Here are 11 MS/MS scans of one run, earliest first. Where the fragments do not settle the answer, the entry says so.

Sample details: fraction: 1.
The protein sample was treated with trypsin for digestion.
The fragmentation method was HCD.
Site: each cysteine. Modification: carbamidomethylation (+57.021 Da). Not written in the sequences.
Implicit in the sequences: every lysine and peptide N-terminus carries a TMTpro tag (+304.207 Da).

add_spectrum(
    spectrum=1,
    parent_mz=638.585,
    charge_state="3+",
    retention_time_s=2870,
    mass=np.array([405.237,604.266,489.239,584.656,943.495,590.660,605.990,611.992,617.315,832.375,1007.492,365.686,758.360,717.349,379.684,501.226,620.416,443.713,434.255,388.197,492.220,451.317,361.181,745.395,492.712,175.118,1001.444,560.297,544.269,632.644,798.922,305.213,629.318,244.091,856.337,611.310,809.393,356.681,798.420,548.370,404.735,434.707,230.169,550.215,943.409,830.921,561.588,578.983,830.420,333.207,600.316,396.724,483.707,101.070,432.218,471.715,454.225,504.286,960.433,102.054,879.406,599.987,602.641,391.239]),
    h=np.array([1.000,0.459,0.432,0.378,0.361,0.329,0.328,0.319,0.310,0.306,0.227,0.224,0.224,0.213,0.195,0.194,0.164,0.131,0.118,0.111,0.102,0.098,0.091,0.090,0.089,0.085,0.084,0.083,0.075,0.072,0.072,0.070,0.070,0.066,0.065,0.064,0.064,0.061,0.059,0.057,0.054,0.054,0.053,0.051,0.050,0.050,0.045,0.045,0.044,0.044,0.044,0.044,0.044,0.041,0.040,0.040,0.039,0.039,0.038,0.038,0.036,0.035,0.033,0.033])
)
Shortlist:
1. ES[Phospho]GS[Phospho]EQDLDGAGER: 0.98
Modified residues: phosphorylation on S2 and phosphorylation on S4
Backbone bonds with an ion: 9 of 13
Peaks accounted for: 101.070 -> immonium Q; 102.054 -> immonium E; 175.118 -> y1; 244.091 -> DGA internal; 305.213 -> tag ion; 361.181 -> y3; 432.218 -> y4; 434.255 -> b1; 471.715 -> y9-H2O++; 489.239 -> y5; 560.297 -> b3-H3PO4; 604.266 -> y6; 717.349 -> y7; 832.375 -> y8; 856.337 -> b5-H3PO4; 943.409 -> y9-NH3; 960.433 -> y9

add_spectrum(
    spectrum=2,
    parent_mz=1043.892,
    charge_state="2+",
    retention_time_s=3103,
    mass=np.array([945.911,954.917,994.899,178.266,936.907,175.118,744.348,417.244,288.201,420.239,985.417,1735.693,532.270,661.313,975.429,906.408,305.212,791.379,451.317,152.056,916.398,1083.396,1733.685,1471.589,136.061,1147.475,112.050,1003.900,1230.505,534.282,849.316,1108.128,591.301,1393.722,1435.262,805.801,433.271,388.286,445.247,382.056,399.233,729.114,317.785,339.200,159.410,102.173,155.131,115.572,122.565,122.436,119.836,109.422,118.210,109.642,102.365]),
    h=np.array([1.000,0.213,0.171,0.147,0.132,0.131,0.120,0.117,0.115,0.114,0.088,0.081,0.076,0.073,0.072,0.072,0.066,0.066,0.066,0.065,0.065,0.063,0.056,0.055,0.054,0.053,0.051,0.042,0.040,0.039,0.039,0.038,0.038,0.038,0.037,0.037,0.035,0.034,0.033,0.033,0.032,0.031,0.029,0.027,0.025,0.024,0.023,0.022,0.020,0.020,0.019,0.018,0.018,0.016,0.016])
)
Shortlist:
1. DNGAEDS[Phospho]GDT[Phospho]EDELR: 0.99
Modified residues: phosphorylation on S7 and phosphorylation on T10
Backbone bonds with an ion: 10 of 14
Peaks accounted for: 175.118 -> y1; 288.201 -> y2; 305.212 -> tag ion; 399.233 -> y3-H2O; 417.244 -> y3; 420.239 -> b1; 532.270 -> y4; 534.282 -> b2; 591.301 -> b3; 661.313 -> y5; 744.348 -> y6-H3PO4; 791.379 -> b5; 906.408 -> b6; 916.398 -> y8-H3PO4; 975.429 -> b7-H3PO4; 994.899 -> parent-H3PO4++; 1083.396 -> y9-H3PO4; 1147.475 -> b9-H3PO4

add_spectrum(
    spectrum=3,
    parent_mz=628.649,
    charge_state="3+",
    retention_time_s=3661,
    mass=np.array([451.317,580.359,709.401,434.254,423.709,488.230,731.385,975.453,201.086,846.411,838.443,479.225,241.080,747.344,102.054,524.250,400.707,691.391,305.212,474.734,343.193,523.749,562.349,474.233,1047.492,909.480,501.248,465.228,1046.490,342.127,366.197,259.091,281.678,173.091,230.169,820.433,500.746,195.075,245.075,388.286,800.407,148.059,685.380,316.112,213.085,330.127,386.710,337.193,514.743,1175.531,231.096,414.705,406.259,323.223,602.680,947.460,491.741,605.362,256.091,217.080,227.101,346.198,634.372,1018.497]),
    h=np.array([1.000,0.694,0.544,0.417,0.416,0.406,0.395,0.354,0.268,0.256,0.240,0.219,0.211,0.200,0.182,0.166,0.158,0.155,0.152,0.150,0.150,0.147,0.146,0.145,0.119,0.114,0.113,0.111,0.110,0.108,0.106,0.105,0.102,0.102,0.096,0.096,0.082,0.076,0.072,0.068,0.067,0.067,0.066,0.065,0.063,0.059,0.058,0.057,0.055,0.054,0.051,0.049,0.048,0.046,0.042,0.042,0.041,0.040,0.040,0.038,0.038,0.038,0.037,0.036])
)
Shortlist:
1. EIS[Dehydrated]DDEAEEEK: 0.45
2. EISD[Dehydrated]DEAEEEK: 0.40
The peaks do not settle the modification site.
Peaks accounted for (best match): 102.054 -> immonium E; 173.091 -> EA-CO internal; 201.086 -> EA internal; 217.080 -> DE-CO internal; 231.096 -> EE-CO internal; 241.080 -> EE-H2O internal; 245.075 -> DE internal; 259.091 -> EE internal; 281.678 -> y2-H2O++; 305.212 -> tag ion; 316.112 -> DEA internal; 330.127 -> EAE internal; 346.198 -> y3-H2O++; 406.259 -> a1; 434.254 -> b1; 451.317 -> y1; 562.349 -> y2-H2O; 580.359 -> y2; 691.391 -> y3-H2O; 709.401 -> y3; 731.385 -> b4; 820.433 -> y4-H2O; 838.443 -> y4; 846.411 -> b5; 909.480 -> y5; 947.460 -> a6; 975.453 -> b6; 1018.497 -> a7; 1046.490 -> b7; 1047.492 -> b7 M+1; 1175.531 -> b8

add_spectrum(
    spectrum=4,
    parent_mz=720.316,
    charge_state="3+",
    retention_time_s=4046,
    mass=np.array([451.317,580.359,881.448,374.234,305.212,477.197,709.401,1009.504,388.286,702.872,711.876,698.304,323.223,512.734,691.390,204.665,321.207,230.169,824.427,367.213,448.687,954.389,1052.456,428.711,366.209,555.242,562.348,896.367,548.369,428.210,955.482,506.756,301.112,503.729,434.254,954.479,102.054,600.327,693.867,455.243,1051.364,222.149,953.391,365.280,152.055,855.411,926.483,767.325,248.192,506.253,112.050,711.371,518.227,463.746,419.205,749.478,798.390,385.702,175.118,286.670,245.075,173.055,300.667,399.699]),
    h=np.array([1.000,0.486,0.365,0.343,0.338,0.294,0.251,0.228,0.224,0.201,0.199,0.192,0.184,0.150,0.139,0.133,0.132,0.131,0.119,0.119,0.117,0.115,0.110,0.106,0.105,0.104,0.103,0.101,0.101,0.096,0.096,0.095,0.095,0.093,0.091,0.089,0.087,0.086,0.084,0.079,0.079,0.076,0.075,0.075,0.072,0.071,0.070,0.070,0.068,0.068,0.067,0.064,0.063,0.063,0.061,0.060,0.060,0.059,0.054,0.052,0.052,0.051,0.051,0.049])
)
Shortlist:
1. S[Phospho]PES[Phospho]EGVGAGDEEK: 0.99
Modified residues: phosphorylation on S1 and phosphorylation on S4
Backbone bonds with an ion: 8 of 13
Peaks accounted for: 102.054 -> immonium E; 301.112 -> GAGD internal; 305.212 -> tag ion; 451.317 -> y1; 562.348 -> y2-H2O; 580.359 -> y2; 600.327 -> b3-H3PO4; 691.390 -> y3-H2O; 698.304 -> b3; 709.401 -> y3; 767.325 -> b4-H3PO4; 824.427 -> y4; 881.448 -> y5; 896.367 -> b5-H3PO4; 953.391 -> b6-H3PO4; 1009.504 -> y7; 1051.364 -> b6; 1052.456 -> b7-H3PO4

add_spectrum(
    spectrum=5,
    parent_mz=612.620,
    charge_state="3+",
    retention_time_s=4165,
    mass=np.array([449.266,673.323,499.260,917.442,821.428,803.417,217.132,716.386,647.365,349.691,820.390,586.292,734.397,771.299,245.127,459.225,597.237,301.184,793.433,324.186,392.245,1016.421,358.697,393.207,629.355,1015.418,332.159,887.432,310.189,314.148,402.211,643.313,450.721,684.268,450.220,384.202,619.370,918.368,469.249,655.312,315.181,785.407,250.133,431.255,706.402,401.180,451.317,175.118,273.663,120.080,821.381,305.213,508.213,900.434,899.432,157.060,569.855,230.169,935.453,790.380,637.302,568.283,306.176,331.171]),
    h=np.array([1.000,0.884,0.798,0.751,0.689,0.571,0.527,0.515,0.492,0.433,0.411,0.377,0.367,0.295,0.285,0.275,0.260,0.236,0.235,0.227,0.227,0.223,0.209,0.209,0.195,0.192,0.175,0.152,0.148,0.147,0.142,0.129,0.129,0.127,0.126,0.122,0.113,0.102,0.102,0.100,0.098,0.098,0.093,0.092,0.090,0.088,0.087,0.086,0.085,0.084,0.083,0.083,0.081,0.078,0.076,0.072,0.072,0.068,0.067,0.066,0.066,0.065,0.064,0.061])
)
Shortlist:
1. SGPTSSPFSSPASS[Phospho]R: 0.50
2. SGPTSSPFSSPAS[Phospho]SR: 0.50
The peaks do not settle the modification site.
Peaks accounted for (best match): 120.080 -> immonium F; 175.118 -> y1; 217.132 -> PF-CO internal; 245.127 -> PF internal; 250.133 -> y5-H3PO4++; 305.213 -> tag ion; 314.148 -> SPF-H2O internal; 331.171 -> y3-H3PO4; 332.159 -> SPF internal; 392.245 -> b1; 402.211 -> y4-H3PO4; 431.255 -> b2-H2O; 449.266 -> b2; 459.225 -> y9-H3PO4++; 499.260 -> y5-H3PO4; 508.213 -> y9++; 586.292 -> y6-H3PO4; 597.237 -> y5; 619.370 -> a4; 629.355 -> b4-H2O; 647.365 -> b4; 673.323 -> y7-H3PO4; 684.268 -> y6; 706.402 -> a5; 716.386 -> b5-H2O; 734.397 -> b5; 771.299 -> y7; 793.433 -> a6; 803.417 -> b6-H2O; 820.390 -> y8-H3PO4; 821.428 -> b6; 917.442 -> y9-H3PO4; 918.368 -> y8; 1015.418 -> y9; 1016.421 -> y9 M+1

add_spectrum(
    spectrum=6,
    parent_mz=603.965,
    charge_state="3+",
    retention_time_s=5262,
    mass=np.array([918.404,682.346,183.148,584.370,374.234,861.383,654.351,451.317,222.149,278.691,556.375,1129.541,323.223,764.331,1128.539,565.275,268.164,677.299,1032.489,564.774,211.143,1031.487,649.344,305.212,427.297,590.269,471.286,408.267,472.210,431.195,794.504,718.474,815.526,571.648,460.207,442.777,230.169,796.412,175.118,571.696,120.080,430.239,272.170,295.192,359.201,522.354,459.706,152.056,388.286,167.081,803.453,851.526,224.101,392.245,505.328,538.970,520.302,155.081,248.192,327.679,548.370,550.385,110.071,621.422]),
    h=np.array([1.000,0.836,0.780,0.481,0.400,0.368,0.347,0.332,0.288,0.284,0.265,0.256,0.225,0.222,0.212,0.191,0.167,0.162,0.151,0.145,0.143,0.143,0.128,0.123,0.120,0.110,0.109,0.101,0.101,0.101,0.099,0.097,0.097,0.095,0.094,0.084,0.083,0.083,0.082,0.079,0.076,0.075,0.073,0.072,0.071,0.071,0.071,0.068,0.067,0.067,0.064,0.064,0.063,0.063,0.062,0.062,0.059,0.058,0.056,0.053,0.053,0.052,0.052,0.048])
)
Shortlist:
1. S[Phospho]PLPIGPSSCASPR: 0.99
Modified residues: phosphorylation on S1
Backbone bonds with an ion: 12 of 13
Peaks accounted for: 155.081 -> GP internal; 175.118 -> y1; 183.148 -> PL-CO internal; 211.143 -> PL internal; 268.164 -> PIG internal; 272.170 -> y2; 305.212 -> tag ion; 359.201 -> y3; 430.239 -> y4; 431.195 -> y8++; 459.706 -> y9++; 471.286 -> b2-H3PO4; 472.210 -> b1; 564.774 -> y11++; 565.275 -> y11++ M+1; 584.370 -> b3-H3PO4; 590.269 -> y5; 654.351 -> a3; 677.299 -> y6; 682.346 -> b3; 764.331 -> y7; 794.504 -> b5-H3PO4; 851.526 -> b6-H3PO4; 861.383 -> y8; 918.404 -> y9; 1031.487 -> y10; 1032.489 -> y10 M+1; 1128.539 -> y11; 1129.541 -> y11 M+1

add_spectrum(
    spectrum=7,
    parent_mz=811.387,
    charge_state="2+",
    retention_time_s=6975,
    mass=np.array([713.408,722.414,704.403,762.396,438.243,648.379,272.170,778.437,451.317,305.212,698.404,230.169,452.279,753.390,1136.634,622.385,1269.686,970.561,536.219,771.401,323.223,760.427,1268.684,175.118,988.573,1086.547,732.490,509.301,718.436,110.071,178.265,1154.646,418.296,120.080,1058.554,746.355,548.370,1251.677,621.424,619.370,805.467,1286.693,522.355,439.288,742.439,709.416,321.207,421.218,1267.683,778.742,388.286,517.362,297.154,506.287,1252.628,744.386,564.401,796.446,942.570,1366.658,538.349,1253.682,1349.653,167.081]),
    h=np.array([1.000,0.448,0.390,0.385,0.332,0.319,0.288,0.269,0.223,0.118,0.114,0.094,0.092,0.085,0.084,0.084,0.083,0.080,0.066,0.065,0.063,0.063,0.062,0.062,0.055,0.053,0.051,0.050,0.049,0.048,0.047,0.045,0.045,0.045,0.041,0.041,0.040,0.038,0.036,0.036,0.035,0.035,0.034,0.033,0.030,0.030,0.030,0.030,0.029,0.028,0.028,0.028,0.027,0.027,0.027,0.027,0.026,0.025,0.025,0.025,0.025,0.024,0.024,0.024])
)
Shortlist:
1. FGLSS[Phospho]PLPS[Phospho]PR: 0.99
Modified residues: phosphorylation on S5 and phosphorylation on S9
Backbone bonds with an ion: 8 of 10
Peaks accounted for: 120.080 -> immonium F; 175.118 -> y1; 272.170 -> y2; 305.212 -> tag ion; 438.243 -> y4-H3PO4; 452.279 -> b1; 509.301 -> b2; 536.219 -> y4; 622.385 -> b3; 648.379 -> y6-H3PO4; 709.416 -> b4; 746.355 -> y6; 762.396 -> parent-H3PO4++; 778.437 -> b5-H3PO4; 988.573 -> b7-H3PO4; 1058.554 -> a7; 1086.547 -> b7; 1252.628 -> b9-H3PO4

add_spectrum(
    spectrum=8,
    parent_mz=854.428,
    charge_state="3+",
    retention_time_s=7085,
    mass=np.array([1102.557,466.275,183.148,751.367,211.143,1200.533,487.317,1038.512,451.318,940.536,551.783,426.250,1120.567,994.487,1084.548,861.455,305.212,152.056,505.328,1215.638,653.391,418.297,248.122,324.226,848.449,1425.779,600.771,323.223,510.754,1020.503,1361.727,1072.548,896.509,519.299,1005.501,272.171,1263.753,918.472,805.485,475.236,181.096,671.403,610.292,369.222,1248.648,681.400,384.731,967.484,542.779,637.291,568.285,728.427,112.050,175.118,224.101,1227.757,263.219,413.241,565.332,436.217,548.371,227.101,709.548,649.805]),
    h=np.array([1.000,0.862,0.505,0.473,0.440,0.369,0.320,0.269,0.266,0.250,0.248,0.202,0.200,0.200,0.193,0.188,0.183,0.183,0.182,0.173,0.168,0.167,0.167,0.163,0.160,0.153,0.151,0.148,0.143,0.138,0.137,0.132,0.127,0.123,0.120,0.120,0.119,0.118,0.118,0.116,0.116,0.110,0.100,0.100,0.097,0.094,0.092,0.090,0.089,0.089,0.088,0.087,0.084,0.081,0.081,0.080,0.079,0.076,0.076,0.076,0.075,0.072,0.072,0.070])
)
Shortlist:
1. LSPS[Phospho]PTAPILPSGPS[Phospho]TQPPPR: 0.40
2. LSPS[Phospho]PTAPILPSGPST[Phospho]QPPPR: 0.20
3. LS[Phospho]PSPTAPILPSGPS[Phospho]TQPPPR: 0.20
4. LS[Phospho]PSPTAPILPSGPST[Phospho]QPPPR: 0.10
The peaks do not settle the modification site.
Peaks accounted for (best match): 175.118 -> y1; 183.148 -> PI-CO internal; 211.143 -> PI internal; 272.171 -> y2; 305.212 -> tag ion; 324.226 -> PIL internal; 369.222 -> y3; 418.297 -> b1; 466.275 -> y4; 487.317 -> b2-H2O; 505.328 -> b2; 551.783 -> y11-H3PO4++; 565.332 -> PILPSG internal; 600.771 -> y11++; 671.403 -> b4-H3PO4; 751.367 -> b4-H2O; 861.455 -> y8-H3PO4; 918.472 -> y9-H3PO4; 940.536 -> b7-H3PO4; 967.484 -> b6; 1005.501 -> y10-H3PO4; 1020.503 -> b7-H2O; 1038.512 -> b7; 1102.557 -> y11-H3PO4; 1200.533 -> y11; 1215.638 -> y12-H3PO4; 1248.648 -> b9; 1263.753 -> b10-H3PO4; 1361.727 -> b10; 1425.779 -> y14-H3PO4

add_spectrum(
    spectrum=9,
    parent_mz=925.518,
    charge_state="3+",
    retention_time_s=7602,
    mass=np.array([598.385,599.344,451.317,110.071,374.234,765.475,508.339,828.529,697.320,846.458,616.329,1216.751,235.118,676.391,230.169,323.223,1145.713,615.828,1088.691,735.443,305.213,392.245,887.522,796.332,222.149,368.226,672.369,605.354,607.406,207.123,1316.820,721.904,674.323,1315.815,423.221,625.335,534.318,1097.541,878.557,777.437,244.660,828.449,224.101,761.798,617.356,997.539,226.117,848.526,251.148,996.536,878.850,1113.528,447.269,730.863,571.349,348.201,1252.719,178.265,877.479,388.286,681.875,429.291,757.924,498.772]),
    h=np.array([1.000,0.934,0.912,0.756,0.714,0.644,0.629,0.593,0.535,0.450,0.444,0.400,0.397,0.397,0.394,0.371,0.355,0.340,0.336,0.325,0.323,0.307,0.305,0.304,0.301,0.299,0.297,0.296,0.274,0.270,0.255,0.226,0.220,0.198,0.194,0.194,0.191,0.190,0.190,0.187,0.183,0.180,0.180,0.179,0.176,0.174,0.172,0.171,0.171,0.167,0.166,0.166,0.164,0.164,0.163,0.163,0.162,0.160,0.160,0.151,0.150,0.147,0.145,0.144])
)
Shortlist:
1. SAAAATS[Phospho]PAPHLVAGPLLGTVGK: 0.95
Modified residues: phosphorylation on S7
Backbone bonds with an ion: 14 of 22
Peaks accounted for: 110.071 -> immonium H; 226.117 -> AGP internal; 305.213 -> tag ion; 348.201 -> PHL internal; 374.234 -> y5-H2O++; 392.245 -> b1; 447.269 -> PHLV internal; 451.317 -> y1; 508.339 -> y2; 534.318 -> b3; 605.354 -> b4; 607.406 -> y3; 676.391 -> b5; 765.475 -> y5; 777.437 -> b6; 846.458 -> b7-H3PO4; 878.557 -> y6; 996.536 -> b18-H2O++; 1088.691 -> y8; 1145.713 -> y9; 1216.751 -> y10; 1315.815 -> y11; 1316.820 -> y11 M+1

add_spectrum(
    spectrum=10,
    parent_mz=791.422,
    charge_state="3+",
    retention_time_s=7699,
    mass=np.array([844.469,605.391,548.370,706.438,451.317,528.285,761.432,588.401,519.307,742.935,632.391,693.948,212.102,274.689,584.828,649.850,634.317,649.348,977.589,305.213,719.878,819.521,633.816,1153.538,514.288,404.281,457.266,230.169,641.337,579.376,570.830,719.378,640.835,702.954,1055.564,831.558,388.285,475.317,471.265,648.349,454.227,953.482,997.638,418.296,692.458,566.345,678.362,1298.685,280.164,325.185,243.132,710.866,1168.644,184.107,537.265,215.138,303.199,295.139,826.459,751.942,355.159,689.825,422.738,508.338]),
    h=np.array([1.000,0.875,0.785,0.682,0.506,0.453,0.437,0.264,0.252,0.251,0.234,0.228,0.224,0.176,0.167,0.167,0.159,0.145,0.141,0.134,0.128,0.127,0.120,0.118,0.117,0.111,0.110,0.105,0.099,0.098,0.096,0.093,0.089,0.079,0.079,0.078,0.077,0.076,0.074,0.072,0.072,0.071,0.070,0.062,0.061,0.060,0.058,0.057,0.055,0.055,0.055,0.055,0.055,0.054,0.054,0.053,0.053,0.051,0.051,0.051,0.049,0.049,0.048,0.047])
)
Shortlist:
1. VDIET[Phospho]PNLEGTLTGPK: 0.99
Modified residues: phosphorylation on T5
Backbone bonds with an ion: 11 of 15
Peaks accounted for: 184.107 -> PN-CO internal; 212.102 -> PN internal; 215.138 -> TL internal; 243.132 -> IE internal; 274.689 -> y2++; 303.199 -> y3++; 305.213 -> tag ion; 325.185 -> PNL internal; 404.281 -> b1; 451.317 -> y1; 454.227 -> PNLE internal; 519.307 -> b2; 548.370 -> y2; 605.391 -> y3; 632.391 -> b3; 706.438 -> y4; 761.432 -> b4; 819.521 -> y5; 844.469 -> b5-H3PO4; 977.589 -> y7; 1055.564 -> b7-H3PO4; 1153.538 -> b7; 1168.644 -> b8-H3PO4

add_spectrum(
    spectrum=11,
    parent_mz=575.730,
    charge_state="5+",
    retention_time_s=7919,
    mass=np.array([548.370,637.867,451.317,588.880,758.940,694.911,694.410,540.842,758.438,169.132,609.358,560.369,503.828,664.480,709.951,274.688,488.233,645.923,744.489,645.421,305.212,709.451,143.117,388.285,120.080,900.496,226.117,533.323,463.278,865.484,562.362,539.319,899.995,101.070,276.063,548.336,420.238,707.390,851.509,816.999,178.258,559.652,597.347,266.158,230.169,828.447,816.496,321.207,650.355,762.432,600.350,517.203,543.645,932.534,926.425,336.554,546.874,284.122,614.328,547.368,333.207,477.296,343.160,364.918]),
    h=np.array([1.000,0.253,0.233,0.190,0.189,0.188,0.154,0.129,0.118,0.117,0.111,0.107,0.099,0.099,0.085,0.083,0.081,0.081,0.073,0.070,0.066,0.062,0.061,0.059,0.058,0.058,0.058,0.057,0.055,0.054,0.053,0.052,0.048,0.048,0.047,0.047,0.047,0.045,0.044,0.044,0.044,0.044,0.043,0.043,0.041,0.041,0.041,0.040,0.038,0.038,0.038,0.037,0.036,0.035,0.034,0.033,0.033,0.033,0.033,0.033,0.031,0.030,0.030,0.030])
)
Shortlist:
1. KLSS[Phospho]IGIQVDCIQPVPK: 0.50
2. KLS[Phospho]SIGIQVDCIQPVPK: 0.50
The peaks do not settle the modification site.
Peaks accounted for (best match): 101.070 -> immonium Q; 226.117 -> QP internal; 274.688 -> y2++; 276.063 -> DC internal; 305.212 -> tag ion; 343.160 -> QVD internal; 451.317 -> y1; 503.828 -> b4-H3PO4++; 517.203 -> DCIQ internal; 548.370 -> y2; 560.369 -> b5-H3PO4++; 588.880 -> b6-H3PO4++; 600.350 -> b5-H2O++; 609.358 -> b5++; 637.867 -> b6++; 645.421 -> b7-H3PO4++; 645.923 -> b7-H3PO4++ M+1; 694.410 -> b7++; 694.911 -> b7++ M+1; 709.451 -> b8-H3PO4++; 709.951 -> b8-H3PO4++ M+1; 744.489 -> y4; 758.438 -> b8++; 758.940 -> b8++ M+1; 816.496 -> b10-H3PO4++; 816.999 -> b10-H3PO4++ M+1; 865.484 -> b10++